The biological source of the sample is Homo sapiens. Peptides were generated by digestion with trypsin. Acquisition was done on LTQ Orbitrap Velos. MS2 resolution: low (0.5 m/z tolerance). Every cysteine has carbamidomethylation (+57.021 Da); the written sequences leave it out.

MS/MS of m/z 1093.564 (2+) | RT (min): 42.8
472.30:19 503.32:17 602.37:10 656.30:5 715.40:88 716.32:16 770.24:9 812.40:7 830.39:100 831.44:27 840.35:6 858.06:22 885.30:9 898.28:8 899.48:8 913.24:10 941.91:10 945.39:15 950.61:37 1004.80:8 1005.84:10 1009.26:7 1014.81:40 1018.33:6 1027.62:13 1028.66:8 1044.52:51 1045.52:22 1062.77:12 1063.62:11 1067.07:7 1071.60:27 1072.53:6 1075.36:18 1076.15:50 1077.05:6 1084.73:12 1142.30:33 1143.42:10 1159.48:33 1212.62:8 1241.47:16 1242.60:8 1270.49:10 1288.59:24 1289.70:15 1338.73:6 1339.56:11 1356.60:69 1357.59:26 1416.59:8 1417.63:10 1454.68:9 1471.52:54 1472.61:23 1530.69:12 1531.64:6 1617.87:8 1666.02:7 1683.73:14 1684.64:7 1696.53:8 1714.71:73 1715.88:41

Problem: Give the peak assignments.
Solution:
  503.32 y4+
  602.37 y5+ +V
  715.40 y6+ +L
  830.39 y7+ +D
  945.39 y8+ +D
  1044.52 y9+ +V
  1159.48 y10+ +D
  1288.59 y11+ +E
  1416.59 y12+ +K
  1530.69 y13+ +N
  1617.87 y14+ +S
  1714.71 y15+ +P
  858.06 y15++
  950.61 y17++ +GQ
  1014.81 y18++ +K
  472.30 b5+
  656.30 b7+ +PS
  770.24 b8+ +N
  898.28 b9+ +K
  1241.47 b12+ +EDV
  1356.60 b13+ +D
  1471.52 b14+ +D
  1683.73 b16+ +LV
  812.40 y7-H2O+
  1270.49 y11-H2O+
  1338.73 b13-H2O+
  1339.56 b13-NH3+
  1084.73 prec-H2O++
  716.32 y6+ 13C
  831.44 y7+ 13C
  1045.52 y9+ 13C
  1242.60 b12+ 13C
  1289.70 y11+ 13C
  1357.59 b13+ 13C
  1472.61 b14+ 13C
  1531.64 y13+ 13C
  1684.64 b16+ 13C
  1715.88 y15+ 13C

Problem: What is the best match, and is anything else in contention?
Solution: TGKGQPSNKEDVDDLVSQLR [high]

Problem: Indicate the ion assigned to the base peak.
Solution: Peak m/z 830.39 -> y7+: the last 7 residues (DLVSQLR), charge 1+.